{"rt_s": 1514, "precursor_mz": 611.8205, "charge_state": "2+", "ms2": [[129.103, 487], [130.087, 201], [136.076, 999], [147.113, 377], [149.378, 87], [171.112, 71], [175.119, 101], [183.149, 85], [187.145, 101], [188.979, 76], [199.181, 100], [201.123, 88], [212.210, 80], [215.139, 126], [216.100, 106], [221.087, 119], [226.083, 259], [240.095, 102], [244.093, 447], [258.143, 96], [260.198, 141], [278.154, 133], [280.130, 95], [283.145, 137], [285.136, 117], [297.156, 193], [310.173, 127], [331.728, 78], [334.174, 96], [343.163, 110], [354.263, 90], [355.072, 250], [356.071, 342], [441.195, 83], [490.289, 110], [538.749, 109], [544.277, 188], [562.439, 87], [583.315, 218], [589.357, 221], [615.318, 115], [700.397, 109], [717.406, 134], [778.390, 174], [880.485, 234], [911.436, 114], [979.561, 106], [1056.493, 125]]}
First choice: ENVYQVTELK
Match confidence: 0.99
Formula: C54H87N13O19
Monoisotopic mass: 1221.6241 Da
Mass error: +1.9 ppm
Share of listed intensity explained: 51%
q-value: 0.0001
Precursor neutral mass: 1221.626 Da
Assigned peaks:
m/z 129.103: y1-H2O
m/z 130.087: y1-NH3
m/z 136.076: Y immonium
m/z 147.113: y1
m/z 201.123: int(VT)
m/z 216.100: a2
m/z 226.083: b2-H2O
m/z 244.093: b2
m/z 260.198: y2
m/z 343.163: b3
m/z 490.289: y4
m/z 589.357: y5
m/z 700.397: y6-NH3
m/z 717.406: y6
m/z 880.485: y7
m/z 979.561: y8

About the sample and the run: Peptides were produced with trypsin as the protease. Fragmentation method: HCD.